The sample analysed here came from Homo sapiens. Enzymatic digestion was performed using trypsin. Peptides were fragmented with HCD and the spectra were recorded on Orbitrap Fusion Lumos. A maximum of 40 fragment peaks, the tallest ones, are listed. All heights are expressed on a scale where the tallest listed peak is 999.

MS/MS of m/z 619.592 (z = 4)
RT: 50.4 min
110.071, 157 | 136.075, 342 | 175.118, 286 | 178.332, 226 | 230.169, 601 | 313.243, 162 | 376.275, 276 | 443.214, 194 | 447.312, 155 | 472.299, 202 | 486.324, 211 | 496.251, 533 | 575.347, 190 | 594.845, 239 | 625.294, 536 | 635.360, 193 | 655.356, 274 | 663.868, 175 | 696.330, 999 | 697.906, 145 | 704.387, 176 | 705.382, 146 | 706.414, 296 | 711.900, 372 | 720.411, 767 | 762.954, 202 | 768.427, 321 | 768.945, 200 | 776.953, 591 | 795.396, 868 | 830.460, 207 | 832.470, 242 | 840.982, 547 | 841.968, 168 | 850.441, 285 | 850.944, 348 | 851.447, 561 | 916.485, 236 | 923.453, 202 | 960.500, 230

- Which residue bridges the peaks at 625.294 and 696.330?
  With a residue mass of 71.037, alanine (A) matches the gap of 71.036.

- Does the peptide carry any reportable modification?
  Yes (a TMT 6/10/11-plex tag on K2).

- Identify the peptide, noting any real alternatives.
  QK(tmt)ASGDSARPVLLQVAESAYR - very high

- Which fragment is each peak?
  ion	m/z
Y immonium	136.075
y1	175.118
tag ion	230.169
b2	486.324
y4	496.251
y5	625.294
b11-NH3(2+)	655.356
b11(2+)	663.868
y6	696.330
b12-NH3(2+)	711.900
b12(2+)	720.411
b13(2+)	776.953
y7	795.396
y15(2+)	830.460
b14-NH3(2+)	832.470
b14(2+)	840.982
y17(2+)	916.485
y8	923.453

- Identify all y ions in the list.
  y1, y4, y5, y6, y7, y8, y15 and y17.

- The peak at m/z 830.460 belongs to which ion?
  m/z 830.460 = y15(2+); the last 15 residues (SARPVLLQVAESAYR), charge 2+.

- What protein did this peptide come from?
  Electrogenic aspartate/glutamate antiporter SLC25A13, mitochondrial (SLC25A13, Q9UJS0), residues 311 to 331.